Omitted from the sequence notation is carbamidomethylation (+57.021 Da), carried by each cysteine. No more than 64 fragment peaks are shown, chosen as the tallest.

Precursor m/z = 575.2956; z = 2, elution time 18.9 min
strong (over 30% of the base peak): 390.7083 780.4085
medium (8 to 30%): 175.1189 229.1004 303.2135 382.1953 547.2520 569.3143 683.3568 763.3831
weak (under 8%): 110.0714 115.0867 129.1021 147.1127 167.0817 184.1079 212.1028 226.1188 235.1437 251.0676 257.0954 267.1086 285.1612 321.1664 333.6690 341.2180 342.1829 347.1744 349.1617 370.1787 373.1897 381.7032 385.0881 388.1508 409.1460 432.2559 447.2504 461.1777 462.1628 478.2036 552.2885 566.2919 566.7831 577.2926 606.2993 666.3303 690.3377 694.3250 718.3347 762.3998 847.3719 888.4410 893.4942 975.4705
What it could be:
1. KSSM[+15.9949]PWNKR (confidence 90%)
Mods: oxidation on M4 | Elemental formula: C49H80N16O14S | Precursor error: +0.5 ppm | Source protein: RNA cytosine C(5)-methyltransferase NSUN2 (NSUN2, Q08J23) | Protein's organism: Homo sapiens | Observed mass: 1148.577 Da | Order not fixed by the main ion series: K1-P5, W6-N7
Fragment ions:
* 175.12 = y1
* 303.21 = y2
* 342.18 = y5-NH3^2
* 547.25 = b5
* 566.29 = parent-H2O^2
* 566.78 = parent-NH3^2
* 683.36 = y5-NH3
* 847.37 = b7
* 975.47 = b8

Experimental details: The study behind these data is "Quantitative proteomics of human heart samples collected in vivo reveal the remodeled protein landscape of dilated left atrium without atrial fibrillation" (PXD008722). Sample source (organism): Homo sapiens. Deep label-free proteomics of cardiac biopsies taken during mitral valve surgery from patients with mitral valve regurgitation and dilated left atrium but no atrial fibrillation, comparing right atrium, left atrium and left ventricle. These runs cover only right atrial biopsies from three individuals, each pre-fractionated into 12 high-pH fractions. Experimental condition: material: right atrium biopsy; clinical group: mitral valve regurgitation; fraction: 7. Enzyme: trypsin. These are HCD spectra acquired on Q Exactive.